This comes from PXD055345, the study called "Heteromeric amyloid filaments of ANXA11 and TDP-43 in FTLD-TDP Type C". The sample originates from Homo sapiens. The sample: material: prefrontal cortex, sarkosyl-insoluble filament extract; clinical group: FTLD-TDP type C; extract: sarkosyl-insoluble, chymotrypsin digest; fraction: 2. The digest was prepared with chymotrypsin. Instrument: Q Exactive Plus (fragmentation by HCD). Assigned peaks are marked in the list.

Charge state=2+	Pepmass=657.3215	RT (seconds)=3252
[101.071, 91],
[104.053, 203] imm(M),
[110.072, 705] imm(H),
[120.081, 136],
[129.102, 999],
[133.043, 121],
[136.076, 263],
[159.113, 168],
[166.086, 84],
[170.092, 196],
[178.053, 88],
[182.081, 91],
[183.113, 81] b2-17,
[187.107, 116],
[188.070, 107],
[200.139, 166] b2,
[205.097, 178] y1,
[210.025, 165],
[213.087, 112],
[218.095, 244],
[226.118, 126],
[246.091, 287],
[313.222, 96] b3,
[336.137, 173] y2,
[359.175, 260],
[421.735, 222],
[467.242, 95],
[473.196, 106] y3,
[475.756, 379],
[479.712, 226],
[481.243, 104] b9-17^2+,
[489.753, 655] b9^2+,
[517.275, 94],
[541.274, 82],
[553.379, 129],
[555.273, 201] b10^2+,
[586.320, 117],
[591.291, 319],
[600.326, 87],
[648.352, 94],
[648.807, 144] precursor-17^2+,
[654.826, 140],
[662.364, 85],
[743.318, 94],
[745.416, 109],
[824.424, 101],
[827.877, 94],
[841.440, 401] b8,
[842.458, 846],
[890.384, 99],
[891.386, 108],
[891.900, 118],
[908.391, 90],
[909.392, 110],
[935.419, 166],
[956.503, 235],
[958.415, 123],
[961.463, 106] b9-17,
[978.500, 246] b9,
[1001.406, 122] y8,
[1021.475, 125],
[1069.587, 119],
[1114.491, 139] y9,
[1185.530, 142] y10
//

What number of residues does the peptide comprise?
11 residues in total.

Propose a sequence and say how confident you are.
* KAIEEGVNHMW (0.99)

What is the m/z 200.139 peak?
m/z 200.139 is identified as b2, representing the first 2 residues (KA), charge 1+.

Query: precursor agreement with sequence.
The mass error is +3.8 ppm, as the calculated m/z is 657.3190.